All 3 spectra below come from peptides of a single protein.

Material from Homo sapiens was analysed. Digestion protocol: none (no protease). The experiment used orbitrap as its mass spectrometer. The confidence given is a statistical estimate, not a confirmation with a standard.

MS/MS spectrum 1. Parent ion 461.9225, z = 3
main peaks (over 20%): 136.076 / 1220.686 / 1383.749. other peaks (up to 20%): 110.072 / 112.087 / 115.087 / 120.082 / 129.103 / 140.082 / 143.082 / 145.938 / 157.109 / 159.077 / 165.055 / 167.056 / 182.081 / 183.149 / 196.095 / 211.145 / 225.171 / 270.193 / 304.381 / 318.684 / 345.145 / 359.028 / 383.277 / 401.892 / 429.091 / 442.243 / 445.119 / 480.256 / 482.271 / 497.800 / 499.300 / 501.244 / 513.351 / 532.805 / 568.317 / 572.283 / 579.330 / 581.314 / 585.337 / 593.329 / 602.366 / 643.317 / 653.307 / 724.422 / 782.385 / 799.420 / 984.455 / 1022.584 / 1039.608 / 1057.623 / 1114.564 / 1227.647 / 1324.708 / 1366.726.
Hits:
#1 RLISDRAARYY	near certain
Assignments: 182.081 [y1] | 345.145 [y2] | 501.244 [y3] | 572.283 [y4] | 643.317 [y5] | 799.420 [y6] | 1114.564 [y9] | 1227.647 [y10] | 270.193 [b2] | 383.277 [b3] | 585.337 [b5] | 1039.608 [b9] | 984.455 [y8-NH3] | 1022.584 [b9-NH3] | 593.329 [b10-NH3^2] | 1383.749 [prec] | 112.087 [immonium R-NH3] | 136.076 [immonium Y]

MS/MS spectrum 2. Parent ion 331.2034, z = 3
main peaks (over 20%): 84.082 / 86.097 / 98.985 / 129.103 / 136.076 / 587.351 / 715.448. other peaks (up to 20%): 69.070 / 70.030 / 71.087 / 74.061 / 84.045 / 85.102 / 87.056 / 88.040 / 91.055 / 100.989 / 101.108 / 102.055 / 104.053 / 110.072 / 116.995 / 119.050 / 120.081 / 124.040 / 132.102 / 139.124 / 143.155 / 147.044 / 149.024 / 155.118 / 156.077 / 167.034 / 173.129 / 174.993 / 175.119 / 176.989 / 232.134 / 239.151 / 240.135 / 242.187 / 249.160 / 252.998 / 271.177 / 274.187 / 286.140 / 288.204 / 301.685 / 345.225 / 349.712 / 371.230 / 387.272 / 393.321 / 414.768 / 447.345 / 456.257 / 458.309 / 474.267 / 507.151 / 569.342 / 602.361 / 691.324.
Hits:
#1 YIKEAVRL	near certain
Assignments: 132.102 [y1] | 288.204 [y2] | 387.272 [y3] | 458.309 [y4] | 587.351 [y5] | 715.448 [y6] | 414.768 [y7^2] | 271.177 [y2-NH3] | 569.342 [y5-H2O] | 349.712 [y6-NH3^2] | 249.160 [a2] | 242.187 [IK internal] | 371.230 [IKE internal] | 456.257 [EAVR internal] | 84.045 [immonium E-H2O] | 84.082 [immonium K-NH3] | 86.097 [immonium L/I] | 101.108 [immonium K] | 102.055 [immonium E] | 136.076 [immonium Y]

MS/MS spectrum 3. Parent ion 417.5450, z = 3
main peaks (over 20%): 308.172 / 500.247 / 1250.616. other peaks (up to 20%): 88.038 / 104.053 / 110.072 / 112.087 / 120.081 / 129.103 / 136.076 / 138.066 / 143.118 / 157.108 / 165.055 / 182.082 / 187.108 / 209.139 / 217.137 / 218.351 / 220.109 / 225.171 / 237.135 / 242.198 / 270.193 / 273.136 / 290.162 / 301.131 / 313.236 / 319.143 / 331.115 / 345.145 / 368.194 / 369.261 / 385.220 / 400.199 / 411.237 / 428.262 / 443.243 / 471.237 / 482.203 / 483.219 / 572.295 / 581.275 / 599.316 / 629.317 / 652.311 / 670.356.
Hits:
#1 RLDDVAVHYY	near certain
Assignments: 182.082 [y1] | 345.145 [y2] | 482.203 [y3] | 581.275 [y4] | 652.311 [y5] | 270.193 [b2] | 385.220 [b3] | 500.247 [b4] | 599.316 [b5] | 670.356 [b6] | 368.194 [b3-NH3] | 483.219 [b4-NH3] | 242.198 [a2] | 1250.616 [prec] | 209.139 [VH-CO internal] | 237.135 [VH internal] | 273.136 [HY-CO internal] | 301.131 [HY internal] | 308.172 [AVH internal] | 400.199 [VHY internal] | 471.237 [AVHY internal] | 88.038 [immonium D] | 110.072 [immonium H] | 112.087 [immonium R-NH3] | 136.076 [immonium Y]

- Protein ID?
  FERM domain-containing protein 6 (FRMD6, Q96NE9).

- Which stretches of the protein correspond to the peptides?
  RLISDRAARYY (121-131), YIKEAVRL (219-226), RLDDVAVHYY (225-234).

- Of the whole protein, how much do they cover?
  27 of 622 residues, which is 4%.